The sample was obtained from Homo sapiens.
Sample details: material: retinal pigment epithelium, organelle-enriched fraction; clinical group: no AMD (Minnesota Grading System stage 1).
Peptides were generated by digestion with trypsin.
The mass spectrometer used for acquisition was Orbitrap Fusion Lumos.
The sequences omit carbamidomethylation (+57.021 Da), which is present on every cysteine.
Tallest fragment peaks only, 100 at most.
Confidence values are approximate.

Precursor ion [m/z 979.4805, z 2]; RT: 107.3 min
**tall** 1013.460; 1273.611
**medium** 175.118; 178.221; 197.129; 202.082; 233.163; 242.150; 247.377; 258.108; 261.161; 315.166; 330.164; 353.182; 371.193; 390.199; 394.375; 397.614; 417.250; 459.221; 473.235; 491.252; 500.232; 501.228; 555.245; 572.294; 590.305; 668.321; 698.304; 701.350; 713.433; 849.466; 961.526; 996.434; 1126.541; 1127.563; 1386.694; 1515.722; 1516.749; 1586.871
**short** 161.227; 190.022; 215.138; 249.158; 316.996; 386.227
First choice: SNLQEIFLPAFPCHER [0.99]
Molecular formula: C88H132N24O25S; Error: -2.6 ppm; Intensity explained: 60%; Cleavages seen: 8 of 15; Protein: Palmitoyltransferase ZDHHC4 (ZDHHC4, Q9NPG8); Residues: 325-340; Protein's organism: Homo sapiens
Fragment ions: y1 (175.118) | b2 (202.082) | internal-IF-CO (233.163) | internal-LQ (242.150) | internal-QE (258.108) | internal-IF (261.161) | b3 (315.166) | internal-LQE-H2O (353.182) | internal-LQE (371.193) | internal-EIF (390.199) | b5-NH3 (555.245) | b6-NH3 (668.321) | y5 (698.304) | y8-NH3 (996.434) | y8 (1013.460) | y9 (1126.541) | y10 (1273.611) | y11 (1386.694)